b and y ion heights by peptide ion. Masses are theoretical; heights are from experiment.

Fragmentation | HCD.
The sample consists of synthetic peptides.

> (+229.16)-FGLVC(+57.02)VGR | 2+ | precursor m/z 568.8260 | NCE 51
x=175.119 y=57 y1
x=232.140 y=14 y2
x=331.209 y=8 y3
x=377.239 y=24 b1
x=434.260 y=84 b2
x=491.239 y=7 y4
x=547.344 y=100 b3
x=590.308 y=6 y5
x=646.413 y=20 b4
x=703.392 y=2 y6
x=760.413 y=7 y7
x=806.443 y=2 b5

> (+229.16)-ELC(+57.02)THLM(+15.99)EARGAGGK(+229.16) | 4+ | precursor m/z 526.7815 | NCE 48
x=217.152 y=2 y2++
x=359.213 y=100 b1
x=376.276 y=16 y1
x=387.743 y=4 y6++
x=412.231 y=2 y10+++
x=423.261 y=53 y7++
x=433.297 y=15 y2
x=435.721 y=21 b5++
x=472.297 y=75 b2
x=487.783 y=15 y8++
x=490.319 y=44 y3
x=492.263 y=7 b6++
x=561.356 y=11 y4
x=565.780 y=3 b7++
x=617.842 y=2 y10++
x=618.377 y=37 y5
x=630.302 y=1 b8++
x=632.328 y=64 b3
x=733.375 y=37 b4
x=870.434 y=4 b5
x=873.453 y=1 y14++

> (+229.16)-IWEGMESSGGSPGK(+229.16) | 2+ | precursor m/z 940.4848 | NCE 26
x=343.254 y=94 b1
x=376.276 y=58 y1
x=433.297 y=18 y2
x=529.334 y=32 b2
x=530.350 y=100 y3
x=617.382 y=12 y4
x=658.376 y=67 b3
x=674.403 y=7 y5
x=731.425 y=24 y6
x=769.361 y=7 y13++
x=818.457 y=29 y7
x=846.438 y=21 b5
x=905.489 y=45 y8
x=975.481 y=32 b6
x=1034.532 y=25 y9
x=1062.513 y=12 b7
x=1149.545 y=14 b8
x=1165.572 y=8 y10
x=1206.566 y=9 b9
x=1222.594 y=60 y11
x=1263.588 y=9 b10
x=1350.620 y=37 b11
x=1351.636 y=48 y12
x=1504.694 y=13 b13
x=1537.715 y=46 y13

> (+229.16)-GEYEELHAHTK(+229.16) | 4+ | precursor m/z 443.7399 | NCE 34
x=239.165 y=2 y2++
x=274.831 y=4 y5+++
x=287.192 y=14 b1
x=307.695 y=9 y3++
x=312.526 y=4 y6+++
x=343.213 y=8 y4++
x=376.276 y=31 y1
x=411.743 y=29 y5++
x=416.234 y=100 b2
x=466.228 y=1 b10+++
x=468.285 y=14 y6++
x=477.323 y=38 y2
x=532.806 y=16 y7++
x=544.267 y=4 b7++
x=579.298 y=54 b3
x=597.327 y=9 y8++
x=614.382 y=34 y3
x=648.315 y=1 b9++
x=685.419 y=21 y4
x=708.340 y=21 b4
x=743.380 y=2 y10++
x=822.478 y=1 y5
x=837.383 y=12 b5
x=950.467 y=4 b6

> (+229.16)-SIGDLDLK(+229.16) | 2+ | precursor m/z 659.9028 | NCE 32
x=317.202 y=32 b1
x=359.239 y=4 y4++
x=376.276 y=31 y1
x=430.286 y=20 b2
x=487.308 y=6 b3
x=489.360 y=100 y2
x=602.335 y=71 b4
x=715.419 y=9 b5
x=717.471 y=51 y4
x=830.446 y=87 b6
x=832.498 y=5 y5
x=889.519 y=35 y6
x=943.530 y=11 b7
x=1002.603 y=18 y7

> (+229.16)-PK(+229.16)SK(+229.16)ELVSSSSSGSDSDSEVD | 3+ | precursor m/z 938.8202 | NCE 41
x=134.045 y=19 y1
x=233.113 y=34 y2
x=342.744 y=4 b2++
x=564.889 y=12 b4++
x=629.410 y=100 b5++
x=684.481 y=10 b2
x=685.952 y=78 b6++
x=735.487 y=76 b7++
x=771.513 y=4 b3
x=779.003 y=34 b8++
x=822.519 y=25 b9++
x=866.035 y=26 b10++
x=909.551 y=19 b11++
x=953.067 y=11 b12++
x=981.577 y=18 b13++
x=1082.607 y=18 b15++
x=1183.636 y=11 b17++
x=1370.897 y=4 b6

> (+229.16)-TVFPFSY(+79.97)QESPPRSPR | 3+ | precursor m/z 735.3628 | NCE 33
x=175.119 y=8 y1
x=258.156 y=1 y4++
x=272.172 y=17 y2
x=306.682 y=6 y5++
x=331.218 y=13 b1
x=355.209 y=100 y6++
x=359.204 y=14 y3
x=398.725 y=63 y7++
x=430.286 y=21 b2
x=463.246 y=12 y8++
x=515.305 y=1 y4
x=527.275 y=12 y9++
x=577.355 y=43 b3
x=612.358 y=6 y5
x=648.790 y=4 y10++
x=674.407 y=2 b4
x=765.840 y=3 y12++
x=796.442 y=3 y7
x=814.367 y=24 y13++
x=821.476 y=16 b5
x=887.901 y=11 y14++
x=923.442 y=9 b13++
x=925.485 y=2 y8
x=937.435 y=5 y15++
x=966.958 y=5 b14++
x=1015.485 y=4 b15++
x=1151.538 y=3 b7
x=1279.596 y=3 b8
x=1296.573 y=2 y10
x=1383.605 y=2 y11
x=1408.639 y=7 b9
x=1495.671 y=5 b10
x=1627.726 y=1 y13

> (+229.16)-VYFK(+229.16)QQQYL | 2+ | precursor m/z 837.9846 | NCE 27
x=295.165 y=3 y2
x=329.239 y=32 b1
x=423.224 y=2 y3
x=492.302 y=14 b2
x=498.818 y=5 b4++
x=562.847 y=13 b5++
x=626.876 y=30 b6++
x=639.370 y=7 b3
x=690.906 y=100 b7++
x=772.437 y=86 b8++
x=996.628 y=6 b4
x=1036.599 y=7 y6
x=1124.687 y=4 b5
x=1183.667 y=11 y7
x=1252.745 y=3 b6
x=1346.731 y=20 y8

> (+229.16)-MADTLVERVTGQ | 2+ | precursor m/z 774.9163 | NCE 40
x=147.076 y=71 y1
x=204.098 y=51 y2
x=305.146 y=7 y3
x=361.211 y=51 b1
x=432.248 y=24 b2
x=547.275 y=100 b3
x=560.315 y=33 y5
x=573.313 y=23 b8++
x=648.322 y=59 b4
x=673.371 y=6 b10++
x=689.358 y=9 y6
x=761.406 y=81 b5
x=788.426 y=9 y7
x=860.475 y=43 b6
x=901.510 y=11 y8
x=989.518 y=20 b7
x=1002.558 y=67 y9
x=1188.622 y=27 y11

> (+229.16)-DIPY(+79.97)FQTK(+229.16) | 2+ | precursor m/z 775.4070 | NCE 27
x=345.197 y=43 b1
x=376.276 y=11 y1
x=458.281 y=100 b2
x=477.323 y=7 y2
x=546.770 y=5 y6++
x=603.312 y=2 y7++
x=605.382 y=4 y3
x=752.450 y=4 y4
x=798.364 y=2 b4
x=945.432 y=2 b5
x=1073.491 y=3 b6
x=1092.533 y=67 y6
x=1174.538 y=2 b7
x=1205.617 y=16 y7

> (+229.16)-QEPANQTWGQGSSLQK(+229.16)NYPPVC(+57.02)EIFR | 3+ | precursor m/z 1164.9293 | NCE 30
x=175.119 y=21 y1
x=322.187 y=8 y2
x=358.229 y=33 b1
x=435.271 y=10 y3
x=487.271 y=87 b2
x=564.314 y=8 y4
x=655.361 y=10 b4
x=724.345 y=13 y5
x=769.404 y=8 b5
x=826.445 y=10 y11++
x=890.474 y=18 y12++
x=897.463 y=10 b6
x=920.466 y=13 y7
x=998.510 y=18 b7
x=1017.519 y=100 y8
x=1062.559 y=18 y16++
x=1100.082 y=21 b16++
x=1126.588 y=10 y17++
x=1155.099 y=18 y18++
x=1157.103 y=38 b17++
x=1180.582 y=15 y9
x=1184.590 y=13 b8
x=1238.635 y=85 b18++
x=1241.611 y=13 b9
x=1248.139 y=10 y19++
x=1294.625 y=15 y10
x=1298.663 y=15 y20++
x=1362.692 y=18 y21++
x=1419.713 y=15 y22++
x=1503.758 y=44 y24++
x=1568.280 y=10 y25++
x=1651.883 y=10 y11
x=1659.834 y=10 b25++